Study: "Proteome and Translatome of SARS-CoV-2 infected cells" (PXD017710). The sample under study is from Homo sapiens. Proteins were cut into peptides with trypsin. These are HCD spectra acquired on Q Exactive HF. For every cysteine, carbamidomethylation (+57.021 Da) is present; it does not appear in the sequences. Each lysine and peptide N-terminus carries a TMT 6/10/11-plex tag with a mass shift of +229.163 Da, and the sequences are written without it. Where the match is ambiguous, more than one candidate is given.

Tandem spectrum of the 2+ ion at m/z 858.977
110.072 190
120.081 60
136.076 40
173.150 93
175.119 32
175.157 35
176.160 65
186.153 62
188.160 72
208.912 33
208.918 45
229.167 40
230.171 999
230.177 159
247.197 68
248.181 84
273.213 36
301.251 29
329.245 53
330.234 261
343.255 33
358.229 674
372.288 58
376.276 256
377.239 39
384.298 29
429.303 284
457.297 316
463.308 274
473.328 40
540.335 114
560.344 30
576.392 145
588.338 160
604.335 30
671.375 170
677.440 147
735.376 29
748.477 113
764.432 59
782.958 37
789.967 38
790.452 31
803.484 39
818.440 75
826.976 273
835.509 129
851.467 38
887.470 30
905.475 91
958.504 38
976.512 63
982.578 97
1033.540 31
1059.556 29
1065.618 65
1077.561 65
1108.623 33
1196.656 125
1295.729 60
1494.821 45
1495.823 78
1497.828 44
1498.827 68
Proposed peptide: QVMM(ox)FSATLSK
Est. probability: 85%
Other possibilities: QVM(ox)MFSATLSK (10%)
Modifications: oxidation on M4
Elemental formula: C70[13C]8H131N15[15N]2O21S2
Share of listed intensity explained: 70%
Bonds covered: 10 of 10
From protein: Spliceosome RNA helicase DDX39B (DDX39B, Q13838)
Location: 223-233
Protein's organism: Homo sapiens
Neutral mass: 1715.939 Da
Marked peaks, taking the likeliest candidate: 120.081 [F immonium], 230.171 [whole tag], 330.234 [a1], 358.229 [b1], 376.276 [y1], 429.303 [a2], 457.297 [b2], 463.308 [y2], 560.344 [a3], 576.392 [y3], 588.338 [b3], 671.375 [b4-CH4SO], 677.440 [y4], 735.376 [b4], 748.477 [y5], 818.440 [b5-CH4SO], 826.976 [precursor-CH4SO++], 835.509 [y6], 905.475 [b6-CH4SO], 976.512 [b7-CH4SO], 982.578 [y7], 1065.618 [y8-CH4SO], 1077.561 [b8-CH4SO], 1196.656 [y9-CH4SO], 1295.729 [y10-CH4SO]